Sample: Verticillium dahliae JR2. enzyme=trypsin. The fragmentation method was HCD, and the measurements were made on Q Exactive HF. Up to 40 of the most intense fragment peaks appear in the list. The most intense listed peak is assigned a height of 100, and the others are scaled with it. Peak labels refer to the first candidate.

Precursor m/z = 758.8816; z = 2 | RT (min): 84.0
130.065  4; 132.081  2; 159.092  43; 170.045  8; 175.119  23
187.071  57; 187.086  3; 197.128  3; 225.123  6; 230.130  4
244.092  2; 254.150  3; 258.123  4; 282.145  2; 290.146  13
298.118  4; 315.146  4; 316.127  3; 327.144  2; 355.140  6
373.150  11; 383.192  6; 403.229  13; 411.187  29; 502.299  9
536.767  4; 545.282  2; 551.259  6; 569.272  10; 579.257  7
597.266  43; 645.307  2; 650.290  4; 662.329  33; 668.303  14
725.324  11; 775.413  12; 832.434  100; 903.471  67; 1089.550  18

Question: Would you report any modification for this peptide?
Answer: Yes, it bears carbamidomethylation on C9.

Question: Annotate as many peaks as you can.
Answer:
- 159.09: Imm-W
- 175.12: y1
- 187.07: int GE
- 225.12: b2-NH3
- 230.13: int WA-CO
- 258.12: int WA
- 282.15: b3-NH3
- 290.15: y2
- 298.12: int EW-H2O
- 315.15: int WAG
- 316.13: int EW
- 355.14: int GEW-H2O
- 373.15: int GEW
- 403.23: y3
- 411.19: b4-NH3
- 502.30: y4
- 536.77: y9-NH3²⁺
- 545.28: y9²⁺
- 597.27: b5-NH3
- 645.31: y5-NH3
- 662.33: y5
- 668.30: b6-NH3
- 725.32: b7-NH3
- 775.41: y6
- 832.43: y7
- 903.47: y8
- 1089.55: y9

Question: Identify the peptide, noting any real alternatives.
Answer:
  QLGEWAGLC(cam)VLDR	99%

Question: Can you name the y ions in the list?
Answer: y1, y2, y3, y4, y5, y6, y7, y8 and y9.

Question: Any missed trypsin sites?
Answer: No site was missed.

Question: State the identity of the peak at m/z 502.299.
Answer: m/z: 502.299 | Ion: y4 | Description: the last 4 residues (VLDR), charge 1+